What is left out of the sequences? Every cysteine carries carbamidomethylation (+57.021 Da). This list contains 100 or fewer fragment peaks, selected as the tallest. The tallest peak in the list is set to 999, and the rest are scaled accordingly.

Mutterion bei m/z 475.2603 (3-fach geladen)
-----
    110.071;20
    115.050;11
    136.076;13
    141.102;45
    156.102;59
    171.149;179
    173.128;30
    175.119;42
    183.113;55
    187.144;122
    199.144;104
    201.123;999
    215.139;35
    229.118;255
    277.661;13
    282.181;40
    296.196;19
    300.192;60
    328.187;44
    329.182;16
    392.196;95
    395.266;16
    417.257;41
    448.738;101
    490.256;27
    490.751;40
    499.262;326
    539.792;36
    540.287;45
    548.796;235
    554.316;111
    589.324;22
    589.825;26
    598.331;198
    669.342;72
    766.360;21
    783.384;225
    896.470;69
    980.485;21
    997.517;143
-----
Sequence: DIVVTINDHK[GG]R
Confidence in the match: 99%
Mods: a diglycine remnant of ubiquitin on K10; Elemental formula: C60H102N20O20; Mass error: +0.8 ppm; Intensity explained: 93%; Bonds covered: 9 of 10; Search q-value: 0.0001; Order taken from the database: D1-I2
Peak labels:
y1 175.119
y2 417.257
y3 554.316
y3(2+) 277.661
y4 669.342
y5 783.384
y5(2+) 392.196
y6 896.470
y6(2+) 448.738
y7 997.517
y7(2+) 499.262
y8(2+) 548.796
y9(2+) 598.331
b2 229.118
b3 328.187
y5-NH3 766.360
y7-NH3 980.485
y7-H2O(2+) 490.256
y7-NH3(2+) 490.751
y8-H2O(2+) 539.792
y8-NH3(2+) 540.287
y9-H2O(2+) 589.324
a2 201.123
a3 300.192
internal VV-CO 171.149
internal TI-CO 187.144
internal VV 199.144
internal TI 215.139
internal TIN 329.182
imm. H 110.071
y9-H2O(2+) isotope 589.825

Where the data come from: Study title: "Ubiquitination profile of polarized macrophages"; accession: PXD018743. Organism of origin: Mus musculus. Conditions of this sample: material: macrophages; treatment: lipopolysaccharide; extract: K-ε-GG ubiquitin remnant peptide enrichment. Digestion protease: trypsin. Run on Q Exactive, fragmented with HCD.